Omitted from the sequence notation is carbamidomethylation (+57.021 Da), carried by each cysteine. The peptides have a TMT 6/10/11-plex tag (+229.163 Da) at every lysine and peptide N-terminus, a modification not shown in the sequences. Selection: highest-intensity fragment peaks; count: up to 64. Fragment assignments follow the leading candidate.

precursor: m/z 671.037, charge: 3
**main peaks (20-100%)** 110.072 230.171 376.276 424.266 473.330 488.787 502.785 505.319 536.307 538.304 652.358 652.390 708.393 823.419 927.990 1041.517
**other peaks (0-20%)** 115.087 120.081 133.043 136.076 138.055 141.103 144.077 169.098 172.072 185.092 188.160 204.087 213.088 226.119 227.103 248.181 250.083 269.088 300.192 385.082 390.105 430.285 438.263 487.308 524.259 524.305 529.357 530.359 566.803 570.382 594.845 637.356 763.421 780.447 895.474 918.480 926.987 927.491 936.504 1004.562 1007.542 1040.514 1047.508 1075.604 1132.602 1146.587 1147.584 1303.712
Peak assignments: immonium C(cam) = 133.043 | intact tag = 230.171 | y1 = 376.276 | b3²⁺ = 438.263 | b4²⁺ = 502.785 | y2 = 536.307 | b5²⁺ = 538.304 | b6²⁺ = 594.845 | y3 = 637.356 | b7²⁺ = 652.358 | y4 = 708.393 | y5 = 823.419 | y6 = 936.504 | b4 = 1004.562 | y7 = 1007.542 | b5 = 1075.604 | b7 = 1303.712
Candidates, best first:
1. KCQEAIN[+0.9840]ATCK: firm, 99%
Modified residues: deamidation on N7
Formula: C76[13C]12H150N19[15N]3O26S2
Theoretical neutral mass: 2010.0847 Da
Bond coverage: 8 of 10
From protein: Disintegrin and metalloproteinase domain-containing protein 17 (Adam17, Q9Z0F8)
Protein positions: 533-543
Observed mass: 2010.089 Da

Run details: Sample source (organism): Mus musculus. The sample: strain: C57BL/6J; material: pancreatic islets.